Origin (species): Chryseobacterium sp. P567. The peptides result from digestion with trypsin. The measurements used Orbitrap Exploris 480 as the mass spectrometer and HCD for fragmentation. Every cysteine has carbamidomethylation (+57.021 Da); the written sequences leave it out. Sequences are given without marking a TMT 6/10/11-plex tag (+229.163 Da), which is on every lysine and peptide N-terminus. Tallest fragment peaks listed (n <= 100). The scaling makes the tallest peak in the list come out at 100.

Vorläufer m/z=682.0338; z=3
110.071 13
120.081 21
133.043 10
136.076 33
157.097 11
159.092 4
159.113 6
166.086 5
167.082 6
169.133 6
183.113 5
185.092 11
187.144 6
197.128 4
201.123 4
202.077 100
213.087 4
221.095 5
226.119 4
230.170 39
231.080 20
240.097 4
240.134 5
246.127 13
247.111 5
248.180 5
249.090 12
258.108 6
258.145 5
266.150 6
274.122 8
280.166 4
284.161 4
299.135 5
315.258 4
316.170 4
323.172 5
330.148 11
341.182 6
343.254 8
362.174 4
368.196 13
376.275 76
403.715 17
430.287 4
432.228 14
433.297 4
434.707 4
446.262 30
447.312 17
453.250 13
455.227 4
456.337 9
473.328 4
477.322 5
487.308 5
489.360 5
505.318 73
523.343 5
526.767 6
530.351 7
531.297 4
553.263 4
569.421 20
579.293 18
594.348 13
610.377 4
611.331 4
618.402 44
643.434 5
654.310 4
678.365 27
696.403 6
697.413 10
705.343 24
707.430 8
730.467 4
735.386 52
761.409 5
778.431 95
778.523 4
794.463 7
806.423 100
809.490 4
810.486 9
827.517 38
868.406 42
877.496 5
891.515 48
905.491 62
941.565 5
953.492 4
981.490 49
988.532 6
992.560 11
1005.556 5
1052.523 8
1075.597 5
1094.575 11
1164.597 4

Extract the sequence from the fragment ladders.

With a charge of 3+, the precursor at m/z 682.0338 amounts to 2043.080 Da as a neutral molecule.

The y ions, taken from the C-terminus, build up from water plus a proton (19.018):
y1 376.275: +357.257 = K(+229.16)
y2 505.318: +129.043 = E
y3 618.402: +113.084 = L/I
y4 778.431: +160.029 = C(+57.02)
y5 891.515: +113.084 = L/I
y6 992.560: +101.045 = T
Taking the last y ion from MH+ leaves 1051.53 = a gap, not read here

b series, read from the N-terminus, beginning at a proton (1.007):
b2 432.228: +431.221 = a gap that fits A + M, or D + S, after taking off the terminal +229.16 (order open)
b3 579.293: +147.065 = F
b4 678.365: +99.072 = V
b5 735.386: +57.021 = G
b6 806.423: +71.037 = A
b7 905.491: +99.068 = V
b8 1052.523: +147.032 = M(+15.99)

Combined: <gap 431.221>FVGAVM[+15.9949]TLCLEK. These steps give only the mass of each gap. L stands for leucine or isoleucine, which have the same mass.

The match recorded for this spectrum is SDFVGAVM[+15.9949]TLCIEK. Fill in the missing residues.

[+229.1629]-SD accounts for the 431.221 gap (calc. 431.222).
Peptide mass: 2043.079 Da (calculated).

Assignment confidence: 0.99
Annotated peaks: 806.42 [b6], 778.43 [y4], 376.28 [y1], 505.32 [y2], 905.49 [b7], 735.39 [b5], 891.52 [y5], 618.40 [y3], 230.17 [intact tag], 446.26 [y5(2+)], 678.37 [b4], 120.08 [Imm-F], 231.08 [int(M[+15.9949]T-18)], 579.29 [b3], 432.23 [b2], 246.13 [int(LC-28)], 249.09 [int(M[+15.9949]T)], 992.56 [y6], 157.10 [int(VG)], 133.04 [Imm-C(cam)], 274.12 [int(LC)], 1052.52 [b8], 988.53 [b8-64], 487.31 [y2-18], 877.50 [a7], 221.10 [int(M[+15.9949]T-28)], 761.41 [y4-17], 247.11 [int(VM[+15.9949])], 1075.60 [y7-64], 362.17 [int(M[+15.9949]TL)]